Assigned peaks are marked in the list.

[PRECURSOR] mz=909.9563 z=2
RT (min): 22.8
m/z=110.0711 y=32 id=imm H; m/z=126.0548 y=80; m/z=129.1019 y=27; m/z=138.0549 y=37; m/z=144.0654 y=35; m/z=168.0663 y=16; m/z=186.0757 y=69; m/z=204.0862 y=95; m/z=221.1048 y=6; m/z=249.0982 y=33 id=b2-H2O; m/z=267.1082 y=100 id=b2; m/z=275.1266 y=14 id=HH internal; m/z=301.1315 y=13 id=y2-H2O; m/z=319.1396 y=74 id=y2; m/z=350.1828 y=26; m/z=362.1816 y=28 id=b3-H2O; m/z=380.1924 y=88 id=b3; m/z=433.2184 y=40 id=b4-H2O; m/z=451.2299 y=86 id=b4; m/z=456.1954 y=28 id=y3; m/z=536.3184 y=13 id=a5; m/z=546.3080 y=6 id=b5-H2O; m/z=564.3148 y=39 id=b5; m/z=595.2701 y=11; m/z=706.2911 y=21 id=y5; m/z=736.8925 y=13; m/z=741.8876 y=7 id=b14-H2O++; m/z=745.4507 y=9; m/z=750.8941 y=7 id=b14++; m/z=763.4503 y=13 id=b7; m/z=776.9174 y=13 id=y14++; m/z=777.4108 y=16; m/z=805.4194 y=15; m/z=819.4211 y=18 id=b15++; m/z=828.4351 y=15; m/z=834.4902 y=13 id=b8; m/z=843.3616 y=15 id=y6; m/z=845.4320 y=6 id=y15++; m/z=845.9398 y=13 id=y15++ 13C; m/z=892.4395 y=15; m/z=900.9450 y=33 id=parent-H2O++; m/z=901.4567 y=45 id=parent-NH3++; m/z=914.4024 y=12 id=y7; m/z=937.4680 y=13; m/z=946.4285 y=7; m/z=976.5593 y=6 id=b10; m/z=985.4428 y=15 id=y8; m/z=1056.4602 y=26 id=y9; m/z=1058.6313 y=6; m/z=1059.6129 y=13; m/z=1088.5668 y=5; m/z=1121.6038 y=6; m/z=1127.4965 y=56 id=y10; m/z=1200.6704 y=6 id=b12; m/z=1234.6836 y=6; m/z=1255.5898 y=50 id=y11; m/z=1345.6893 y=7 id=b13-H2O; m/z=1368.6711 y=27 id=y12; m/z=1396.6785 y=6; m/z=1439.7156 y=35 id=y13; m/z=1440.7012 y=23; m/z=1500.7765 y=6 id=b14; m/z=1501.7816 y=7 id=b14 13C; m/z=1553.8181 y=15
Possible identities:
#1 EHLAIKAAAAHSYHHY	99%
PTMs: none
Formula: C83H119N25O22
Calculated monoisotopic mass: 1817.8962 Da
Intensity explained: 64%
Backbone bonds with an ion: 15 of 15
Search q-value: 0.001
Protein match: Cuticle protein 65-like (LOC103514026, A0A1S3DAU1)
Taxon: Diaphorina citri
Precursor neutral mass: 1817.898 Da
Residues whose order the peaks leave open: none

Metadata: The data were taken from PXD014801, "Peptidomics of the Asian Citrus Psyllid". Sample organism: Diaphorina citri. Enzyme: none (no digestion step). The data come from Orbitrap Fusion Lumos.